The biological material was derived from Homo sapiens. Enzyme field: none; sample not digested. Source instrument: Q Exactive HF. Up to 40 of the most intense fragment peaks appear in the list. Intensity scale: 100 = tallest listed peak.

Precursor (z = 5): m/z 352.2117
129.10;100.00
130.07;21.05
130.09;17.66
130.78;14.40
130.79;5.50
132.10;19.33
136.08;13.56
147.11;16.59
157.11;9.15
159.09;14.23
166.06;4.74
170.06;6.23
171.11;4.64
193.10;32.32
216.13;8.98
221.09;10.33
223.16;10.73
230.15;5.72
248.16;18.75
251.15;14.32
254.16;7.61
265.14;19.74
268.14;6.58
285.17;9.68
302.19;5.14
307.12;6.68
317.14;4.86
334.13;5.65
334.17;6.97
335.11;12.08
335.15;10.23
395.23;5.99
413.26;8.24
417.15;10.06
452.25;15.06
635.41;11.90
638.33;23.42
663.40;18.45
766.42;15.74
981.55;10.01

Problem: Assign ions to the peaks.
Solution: 147.11 -> y1 | 248.16 -> y2 | 395.23 -> y3 | 452.25 -> y4 | 638.33 -> y5 | 766.42 -> y6 | 981.55 -> y8 | 285.17 -> b2 | 413.26 -> b3 | 663.40 -> b5 | 129.10 -> y1-18 | 130.09 -> y1-17 | 230.15 -> y2-18 | 268.14 -> b2-17 | 635.41 -> a5 | 159.09 -> W immonium

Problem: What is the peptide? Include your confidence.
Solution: RQKIHISKKWGFTK (0.99)